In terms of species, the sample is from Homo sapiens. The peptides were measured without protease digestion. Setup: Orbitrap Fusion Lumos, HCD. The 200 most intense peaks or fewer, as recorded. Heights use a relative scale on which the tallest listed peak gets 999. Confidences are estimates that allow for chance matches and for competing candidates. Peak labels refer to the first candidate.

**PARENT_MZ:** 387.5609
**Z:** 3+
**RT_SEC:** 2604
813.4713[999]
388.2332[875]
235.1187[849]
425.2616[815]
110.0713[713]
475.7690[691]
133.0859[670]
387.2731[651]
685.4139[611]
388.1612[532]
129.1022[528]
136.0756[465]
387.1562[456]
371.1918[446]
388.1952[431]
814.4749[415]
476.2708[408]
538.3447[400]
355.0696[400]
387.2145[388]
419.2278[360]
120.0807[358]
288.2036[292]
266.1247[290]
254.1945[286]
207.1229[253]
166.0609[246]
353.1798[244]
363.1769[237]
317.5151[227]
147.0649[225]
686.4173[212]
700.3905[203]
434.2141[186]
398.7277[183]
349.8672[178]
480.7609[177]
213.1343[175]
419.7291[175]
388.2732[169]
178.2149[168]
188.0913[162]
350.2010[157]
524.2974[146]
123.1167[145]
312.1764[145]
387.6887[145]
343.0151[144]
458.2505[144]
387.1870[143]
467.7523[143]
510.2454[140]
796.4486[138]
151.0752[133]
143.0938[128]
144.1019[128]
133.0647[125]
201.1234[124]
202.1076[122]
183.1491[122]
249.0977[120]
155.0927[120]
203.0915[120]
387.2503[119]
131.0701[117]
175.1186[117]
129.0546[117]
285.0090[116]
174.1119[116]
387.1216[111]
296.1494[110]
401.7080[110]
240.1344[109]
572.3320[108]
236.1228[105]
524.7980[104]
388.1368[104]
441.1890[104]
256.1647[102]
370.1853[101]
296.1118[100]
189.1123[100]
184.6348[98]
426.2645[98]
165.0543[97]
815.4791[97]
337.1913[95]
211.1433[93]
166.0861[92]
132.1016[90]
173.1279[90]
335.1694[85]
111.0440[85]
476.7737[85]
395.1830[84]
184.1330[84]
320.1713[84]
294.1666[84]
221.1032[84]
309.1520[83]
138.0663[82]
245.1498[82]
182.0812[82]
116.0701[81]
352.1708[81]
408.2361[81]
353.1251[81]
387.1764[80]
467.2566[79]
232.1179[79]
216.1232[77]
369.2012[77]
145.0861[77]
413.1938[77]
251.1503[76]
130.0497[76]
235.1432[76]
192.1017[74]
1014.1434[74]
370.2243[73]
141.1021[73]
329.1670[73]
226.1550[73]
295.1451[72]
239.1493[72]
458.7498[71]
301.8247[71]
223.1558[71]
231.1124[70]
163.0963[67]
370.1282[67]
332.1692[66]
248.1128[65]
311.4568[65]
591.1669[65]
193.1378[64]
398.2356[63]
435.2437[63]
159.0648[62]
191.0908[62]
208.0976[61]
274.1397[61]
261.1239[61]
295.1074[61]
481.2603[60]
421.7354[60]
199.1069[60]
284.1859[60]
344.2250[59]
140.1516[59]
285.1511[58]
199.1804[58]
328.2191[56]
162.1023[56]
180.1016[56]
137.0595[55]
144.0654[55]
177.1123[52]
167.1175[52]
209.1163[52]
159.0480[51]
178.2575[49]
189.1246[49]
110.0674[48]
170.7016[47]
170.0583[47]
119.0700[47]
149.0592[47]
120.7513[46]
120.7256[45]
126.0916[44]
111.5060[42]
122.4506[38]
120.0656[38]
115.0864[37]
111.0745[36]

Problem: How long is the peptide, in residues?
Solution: Length: 9 residues.

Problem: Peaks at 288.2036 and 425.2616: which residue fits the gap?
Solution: It works out to 137.0580, which fits histidine (H) (residue mass 137.0589).

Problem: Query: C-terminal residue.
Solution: L/I = leucine or isoleucine.

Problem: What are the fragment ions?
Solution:
mz,ion
132.1016,y1 +I
288.2036,y2 +R
425.2616,y3 +H
213.1343,y3^2+
538.3447,y4 +I
685.4139,y5 +F
813.4713,y6 +Q
475.7690,y7^2+ +H
317.5151,y7^3+
524.2974,y8^2+ +P
349.8672,y8^3+
211.1433,b2 +IP
408.2361,y3-17
796.4486,y6-17
398.7277,y6-17^2+
467.2566,y7-17^2+
458.2505,b4-18
183.1491,a2
363.1769,internal-PHQ
413.1938,internal-HQF
510.2454,internal-PHQF
110.0713,immonium H
120.0807,immonium F
111.0745,immonium H M+1
350.2010,y8^3+ M+1
426.2645,y3 M+1
476.2708,y7^2+ M+1
476.7737,y7^2+ M+2
524.7980,y8^2+ M+1
686.4173,y5 M+1
814.4749,y6 M+1
815.4791,y6 M+2

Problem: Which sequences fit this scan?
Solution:
  IPHQFIHRI | confident, 99%